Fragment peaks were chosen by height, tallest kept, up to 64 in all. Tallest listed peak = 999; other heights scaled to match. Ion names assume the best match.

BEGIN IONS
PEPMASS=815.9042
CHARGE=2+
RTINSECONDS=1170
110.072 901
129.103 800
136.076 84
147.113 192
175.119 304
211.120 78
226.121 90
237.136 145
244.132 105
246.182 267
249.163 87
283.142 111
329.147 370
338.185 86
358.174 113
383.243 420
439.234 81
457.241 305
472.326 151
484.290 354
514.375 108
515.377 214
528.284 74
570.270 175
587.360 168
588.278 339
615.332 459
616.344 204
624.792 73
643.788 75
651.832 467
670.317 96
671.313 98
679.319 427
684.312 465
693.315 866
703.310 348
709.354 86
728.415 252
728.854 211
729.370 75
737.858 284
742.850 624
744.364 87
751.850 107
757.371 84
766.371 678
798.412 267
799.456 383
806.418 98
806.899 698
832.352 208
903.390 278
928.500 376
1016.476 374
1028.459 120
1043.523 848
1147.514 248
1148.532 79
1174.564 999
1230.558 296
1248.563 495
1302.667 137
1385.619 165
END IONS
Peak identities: 147.113 y1 | 246.182 y2 | 383.243 y3 | 484.290 y4 | 615.332 y5 | 728.415 y6 | 799.456 y7 | 928.500 y8 | 1043.523 y9 | 1174.564 y10 | 1302.667 y11 | 651.832 y11++ | 709.354 y12++ | 737.858 y13++ | 766.371 y14++ | 329.147 b4 | 457.241 b5 | 588.278 b6 | 703.310 b7 | 832.352 b8 | 903.390 b9 | 1016.476 b10 | 1147.514 b11 | 1248.563 b12 | 624.792 b12++ | 1385.619 b13 | 693.315 b13++ | 742.850 b14++ | 728.854 y13-H2O++ | 757.371 y14-H2O++ | 439.234 b5-H2O | 570.270 b6-H2O | 1230.558 b12-H2O | 684.312 b13-H2O++ | 129.103 a2 | 806.899 parent-H2O++ | 237.136 HV internal | 244.132 DK internal | 338.185 THV internal | 358.174 GGDK internal | 110.072 Imm-H
Likeliest peptide: VGGDKMDEAIMTHVK
Probability correct: 0.99
Mods: none | Calculated monoisotopic mass: 1629.7855 Da | Intensity explained: 82% | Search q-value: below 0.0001 | Protein: Cell shape-determining protein MreB (mreB-1, Q72DZ0) | Taxon: Nitratidesulfovibrio vulgaris | Observed mass: 1629.794 Da

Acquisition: Organisms in this study: Nitratidesulfovibrio vulgaris str. Hildenborough and Methanococcus maripaludis S2. Sample details: material: whole cells; medium: CCMA medium, anaerobic, 37 °C; time: stationary phase. Protease: trypsin. Mass spectrometer Orbitrap Exploris 480, fragmentation HCD.